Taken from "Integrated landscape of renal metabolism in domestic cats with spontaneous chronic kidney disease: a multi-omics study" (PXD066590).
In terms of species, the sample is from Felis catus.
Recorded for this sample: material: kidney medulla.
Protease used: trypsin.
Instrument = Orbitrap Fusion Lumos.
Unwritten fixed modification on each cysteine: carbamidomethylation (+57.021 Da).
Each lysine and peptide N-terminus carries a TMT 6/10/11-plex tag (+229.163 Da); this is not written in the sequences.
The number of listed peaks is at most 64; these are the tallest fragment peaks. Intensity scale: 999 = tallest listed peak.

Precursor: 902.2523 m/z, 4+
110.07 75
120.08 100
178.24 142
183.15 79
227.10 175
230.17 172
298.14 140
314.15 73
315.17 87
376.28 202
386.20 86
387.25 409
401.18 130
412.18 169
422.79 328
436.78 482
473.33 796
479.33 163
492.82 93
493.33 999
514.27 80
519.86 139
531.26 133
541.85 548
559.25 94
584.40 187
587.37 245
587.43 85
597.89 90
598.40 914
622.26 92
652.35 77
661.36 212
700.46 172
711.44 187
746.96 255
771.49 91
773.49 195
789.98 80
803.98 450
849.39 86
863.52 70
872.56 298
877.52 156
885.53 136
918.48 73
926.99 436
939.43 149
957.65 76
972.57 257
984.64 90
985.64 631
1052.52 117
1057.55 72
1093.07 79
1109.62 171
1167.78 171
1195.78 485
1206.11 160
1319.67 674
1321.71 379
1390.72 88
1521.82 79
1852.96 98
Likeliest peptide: KGEVLPLPEANFPSFSLPDHSNALNPK, high
Mods: only the fixed ones
Chemical formula: C157[13C]12H264N37[15N]3O46
Calculated mass: 3604.9862 Da
Precursor error: -1.7 ppm
Bonds covered: 20 of 26
Source protein: Histidine-rich glycoprotein (HRG, A0ABI7ZG80)
Protein positions: 501-527
Peak annotations:
  110.07 H immonium
  120.08 F immonium
  227.10 internal PE
  230.17 cleaved tag
  298.14 internal PEA
  376.28 y1
  386.20 internal SNAL
  387.25 b3^2+
  412.18 internal PEAN
  436.78 b4^2+
  473.33 y2
  493.33 b5^2+
  541.85 b6^2+
  559.25 internal PEANF
  587.37 y3
  587.43 b1
  598.40 b7^2+
  622.26 internal PDHSNA
  652.35 y10-H2O^2+
  661.36 y10^2+
  700.46 y4
  711.44 b9^2+
  746.96 b10^2+
  771.49 y5
  773.49 b3
  803.98 b11^2+
  872.56 b4
  877.52 b12^2+
  885.53 y6
  918.48 y15-NH3^2+
  926.99 y15^2+
  957.65 a5
  972.57 y7
  985.64 b5
  1057.55 y17^2+
  1093.07 y18^2+
  1109.62 y8
  1167.78 a7
  1195.78 b7
  1206.11 y20^2+
  1321.71 y10
  1521.82 y12
  1852.96 y15